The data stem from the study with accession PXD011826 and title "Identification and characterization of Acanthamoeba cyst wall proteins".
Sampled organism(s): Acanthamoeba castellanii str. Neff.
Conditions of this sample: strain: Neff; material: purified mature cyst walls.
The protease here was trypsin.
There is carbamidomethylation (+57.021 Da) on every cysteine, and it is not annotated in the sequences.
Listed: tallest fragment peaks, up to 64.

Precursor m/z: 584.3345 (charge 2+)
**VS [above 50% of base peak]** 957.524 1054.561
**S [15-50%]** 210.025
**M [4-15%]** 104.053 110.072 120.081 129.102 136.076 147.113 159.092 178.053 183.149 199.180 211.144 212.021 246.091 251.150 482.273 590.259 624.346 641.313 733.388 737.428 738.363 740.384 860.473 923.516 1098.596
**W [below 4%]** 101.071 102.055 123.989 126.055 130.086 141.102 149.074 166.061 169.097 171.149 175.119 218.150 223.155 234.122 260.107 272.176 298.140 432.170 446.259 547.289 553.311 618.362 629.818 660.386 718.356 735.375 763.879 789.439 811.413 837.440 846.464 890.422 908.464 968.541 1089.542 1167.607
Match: IPPAETLEVAK
Est. probability: 99%
Elemental formula: C53H90N12O17 | Precursor mass error: -0.2 ppm | Explained intensity: 34% | Bonds covered: 7 of 10 | Protein match: Actinrelated protein 3, putative (ACA1_396540, L8HDK5) | Protein positions: 224-234 | Species: Acanthamoeba castellanii
What each peak is: 102.055 [immonium E] | 129.102 [y1-H2O] | 130.086 [y1-NH3] | 141.102 [internal PA-CO] | 147.113 [y1] | 169.097 [internal PA] | 183.149 [a2] | 211.144 [b2] | 218.150 [y2] | 298.140 [internal PAE] | 446.259 [y4] | 641.313 [internal PAETLE] | 660.386 [y6] | 789.439 [y7] | 860.473 [y8] | 957.524 [y9]
Further peaks fit a co-eluting peptide: MNWIAAPTHK [z=2] - 246.091 [b2] | 432.170 [b3] | 482.273 [y4] | 553.311 [y5] | 624.346 [y6] | 737.428 [y7]